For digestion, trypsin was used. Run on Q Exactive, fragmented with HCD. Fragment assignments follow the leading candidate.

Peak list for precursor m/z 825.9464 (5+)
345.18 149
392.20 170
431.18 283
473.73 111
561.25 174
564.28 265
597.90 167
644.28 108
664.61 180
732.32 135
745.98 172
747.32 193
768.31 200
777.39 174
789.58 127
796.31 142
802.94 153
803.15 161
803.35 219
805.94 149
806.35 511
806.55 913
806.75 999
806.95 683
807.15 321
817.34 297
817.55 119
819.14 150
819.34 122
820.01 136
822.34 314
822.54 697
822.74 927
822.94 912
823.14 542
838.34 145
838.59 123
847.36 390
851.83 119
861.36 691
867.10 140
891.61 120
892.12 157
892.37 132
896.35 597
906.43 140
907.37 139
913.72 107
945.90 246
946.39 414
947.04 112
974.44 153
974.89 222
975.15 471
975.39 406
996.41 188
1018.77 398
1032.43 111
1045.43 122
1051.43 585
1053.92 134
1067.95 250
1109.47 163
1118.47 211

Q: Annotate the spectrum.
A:
* 392.20 = y4
* 564.28 = y6 +TA
* 777.39 = y8 +NV
* 906.43 = y9 +E
* 644.28 = y12++ +DHE
* 796.31 = y14++ +HS(+79.97)
* 896.35 = y16++ +AE
* 597.90 = y16+++
* 996.41 = y18++ +TV
* 664.61 = y18+++
* 1053.92 = y19++ +D
* 946.39 = y25+++
* 1051.43 = y28+++ +GEE
* 345.18 = b3 +TKD
* 561.25 = b5 +TD
* 732.32 = b7 +GN
* 861.36 = b8 +E
* 431.18 = b8++
* 974.44 = b9 +I
* 1067.95 = b19++
* 1118.47 = b20++ +T
* 745.98 = b20+++
* 747.32 = y14-H3PO4++
* 851.83 = y15-H2O++
* 847.36 = y16-H3PO4++
* 1109.47 = b20-H2O++
* 806.35 = parent-H3PO4^5
* 822.34 = parent-H2O^5
* 822.54 = parent-NH3^5
* 806.55 = parent-H3PO4^5 isotope
* 806.75 = parent-H3PO4^5 2nd isotope
* 806.95 = parent-H3PO4^5 3rd isotope
* 822.74 = parent-NH3^5 isotope
* 822.94 = parent-NH3^5 2nd isotope
* 823.14 = parent-NH3^5 3rd isotope

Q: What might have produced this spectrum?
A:
* TKDTDGNEIGEETKDEQEDTVAEHS(+79.97)DHEENVTAMGGK 99%

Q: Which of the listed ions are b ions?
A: b3, b5, b7, b8, b9, b19 and b20.

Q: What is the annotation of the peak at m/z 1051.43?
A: Ion: y28+++. m/z: 1051.43. Corresponds to the last 28 residues (GEETKDEQEDTVAEHSDHEENVTAMGGK), charge 3+.

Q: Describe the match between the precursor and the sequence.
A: Theoretical m/z = 825.9456, thus error = +1.0 ppm.

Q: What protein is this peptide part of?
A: Pumilio homolog 24 (APUM24, Q9LRZ3), residues 436 to 472; the same sequence is also encoded elsewhere (other genes: 1).